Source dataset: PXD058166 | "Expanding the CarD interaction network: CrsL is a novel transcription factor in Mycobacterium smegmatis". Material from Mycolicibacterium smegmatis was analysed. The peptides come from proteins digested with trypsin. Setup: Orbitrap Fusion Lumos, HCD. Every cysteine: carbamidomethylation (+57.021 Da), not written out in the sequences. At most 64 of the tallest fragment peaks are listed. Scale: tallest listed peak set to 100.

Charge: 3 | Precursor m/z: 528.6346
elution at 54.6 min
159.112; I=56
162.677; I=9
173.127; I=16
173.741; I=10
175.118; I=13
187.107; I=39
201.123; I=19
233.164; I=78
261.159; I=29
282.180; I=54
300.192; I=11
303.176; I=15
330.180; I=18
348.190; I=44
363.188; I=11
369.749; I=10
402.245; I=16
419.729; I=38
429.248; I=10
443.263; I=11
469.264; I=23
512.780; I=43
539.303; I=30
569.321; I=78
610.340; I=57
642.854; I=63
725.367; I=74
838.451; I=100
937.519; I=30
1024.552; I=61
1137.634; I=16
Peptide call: VSIFLSVLDAHVQR (99%)
Modifications: none | Formula: C72H118N20O20 | Precursor mass error: -0.7 ppm | Matched intensity: 96% | Bonds covered: 12 of 13 | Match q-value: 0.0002 | Protein match: Phosphatidylserine decarboxylase proenzyme (psd, A0QQS6) | Location: 108-121 | Measured neutral mass: 1582.882 Da | Order taken from the database: V1-S2
Ion assignments: 159.112 a_2+; 173.127 int. SI-CO; 175.118 y_1+; 187.107 b_2+; 201.123 int. SI; 233.164 int. IF-CO; 261.159 int. IF; 282.180 b_3-H2O+; 300.192 b_3+; 303.176 y_2+; 330.180 int. SIF-H2O; 348.190 int. SIF; 363.188 y_6++; 402.245 y_3+; 419.729 y_7++; 429.248 b_4-H2O+; 469.264 y_8++; 512.780 y_9++; 539.303 y_4+; 569.321 y_10++; 610.340 y_5+; 642.854 y_11++; 725.367 y_6+; 838.451 y_7+; 937.519 y_8+; 1024.552 y_9+; 1137.634 y_10+